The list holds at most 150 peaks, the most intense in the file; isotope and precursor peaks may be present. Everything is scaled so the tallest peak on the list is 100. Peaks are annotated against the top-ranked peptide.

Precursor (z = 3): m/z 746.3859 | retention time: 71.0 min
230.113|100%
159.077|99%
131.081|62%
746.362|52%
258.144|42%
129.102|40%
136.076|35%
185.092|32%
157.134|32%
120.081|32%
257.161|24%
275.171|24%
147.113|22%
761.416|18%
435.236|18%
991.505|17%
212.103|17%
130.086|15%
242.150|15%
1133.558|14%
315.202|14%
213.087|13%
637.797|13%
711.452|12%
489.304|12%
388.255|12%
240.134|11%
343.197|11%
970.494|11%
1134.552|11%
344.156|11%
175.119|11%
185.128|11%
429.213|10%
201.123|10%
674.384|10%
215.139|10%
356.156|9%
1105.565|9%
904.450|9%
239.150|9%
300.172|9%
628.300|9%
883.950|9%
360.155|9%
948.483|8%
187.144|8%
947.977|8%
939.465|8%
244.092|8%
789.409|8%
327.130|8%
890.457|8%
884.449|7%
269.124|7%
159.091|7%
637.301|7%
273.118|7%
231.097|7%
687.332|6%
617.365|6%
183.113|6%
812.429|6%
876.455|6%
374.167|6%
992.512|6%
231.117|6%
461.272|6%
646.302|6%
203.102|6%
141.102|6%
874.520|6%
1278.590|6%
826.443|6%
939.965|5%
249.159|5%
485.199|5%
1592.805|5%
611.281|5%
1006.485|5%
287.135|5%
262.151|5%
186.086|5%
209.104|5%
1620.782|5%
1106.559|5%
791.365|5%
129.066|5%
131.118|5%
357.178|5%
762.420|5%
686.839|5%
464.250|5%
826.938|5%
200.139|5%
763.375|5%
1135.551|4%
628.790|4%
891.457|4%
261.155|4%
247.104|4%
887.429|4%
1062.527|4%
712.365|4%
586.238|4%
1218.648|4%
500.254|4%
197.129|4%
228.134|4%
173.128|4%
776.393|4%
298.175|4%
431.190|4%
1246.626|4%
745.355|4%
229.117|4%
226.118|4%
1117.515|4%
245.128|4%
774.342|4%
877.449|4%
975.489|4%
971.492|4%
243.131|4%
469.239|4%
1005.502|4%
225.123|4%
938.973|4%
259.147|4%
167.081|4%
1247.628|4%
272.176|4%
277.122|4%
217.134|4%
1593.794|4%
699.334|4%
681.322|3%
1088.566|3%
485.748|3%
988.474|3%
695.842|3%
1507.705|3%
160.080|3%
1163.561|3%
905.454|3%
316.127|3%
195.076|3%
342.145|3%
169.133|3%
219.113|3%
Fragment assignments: 147.113 -> y1+ | 275.171 -> y2+ | 388.255 -> y3+ | 489.304 -> y4+ | 617.365 -> y5+ | 674.384 -> y6+ | 761.416 -> y7+ | 890.457 -> y8+ | 991.505 -> y9+ | 826.443 -> y14++ | 883.950 -> y15++ | 947.977 -> y16++ | 159.077 -> b2+ | 230.113 -> b3+ | 343.197 -> b4+ | 970.494 -> b9+ | 485.748 -> b9++ | 1133.558 -> b10+ | 1620.782 -> b15+ | 129.102 -> y1-H2O+ | 130.086 -> y1-NH3+ | 257.161 -> y2-H2O+ | 258.144 -> y2-NH3+ | 938.973 -> y16-H2O++ | 939.465 -> y16-NH3++ | 212.103 -> b3-H2O+ | 131.081 -> a2+ | 315.202 -> a4+ | 1105.565 -> a10+ | 157.134 -> int. AI-CO | 185.128 -> int. AI | 186.086 -> int. GQ | 187.144 -> int. IT-CO | 197.129 -> int. IT-H2O | 201.123 -> int. DI-CO | 203.102 -> int. TE-CO | 213.087 -> int. TE-H2O | 215.139 -> int. IT | 229.117 -> int. DI | 231.097 -> int. TE | 242.150 -> int. IQ | 244.092 -> int. QD | 269.124 -> int. GQT-H2O | 273.118 -> int. SGQ | 287.135 -> int. GQT | 357.178 -> int. IQD | 374.167 -> int. SGQT | 136.076 -> immonium Y | 160.080 -> b2+ iso1 | 231.117 -> b3+ iso1 | 259.147 -> y2-NH3+ iso1 | 762.420 -> y7+ iso1 | 826.938 -> y14++ iso1 | 884.449 -> y15++ iso1 | 891.457 -> y8+ iso1 | 939.965 -> y16-NH3++ iso1 | 948.483 -> y16++ iso1 | 971.492 -> b9+ iso1 | 992.512 -> y9+ iso1 | 1106.559 -> a10+ iso1 | 1134.552 -> b10+ iso1 | 1135.551 -> b10+ iso2
Leading candidate: SAAIQDIDRYITESGQTIQK - confident
PTMs: none
Molecular formula: C95H157N27O35
Precursor mass error: +1.0 ppm
Explained intensity: 61%
Cleavages seen: 16 of 19
Taxon: Treponema denticola
Precursor neutral mass: 2236.136 Da

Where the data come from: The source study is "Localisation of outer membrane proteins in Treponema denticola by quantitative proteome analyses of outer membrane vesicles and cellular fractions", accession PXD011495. The sample under study is from Treponema denticola ATCC 35405. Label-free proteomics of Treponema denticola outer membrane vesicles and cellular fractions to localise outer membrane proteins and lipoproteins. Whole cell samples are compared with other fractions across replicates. Conditions of this sample: strain: ATCC 35405. Protease for the digest: trypsin. Mass spectrometer: Q Exactive.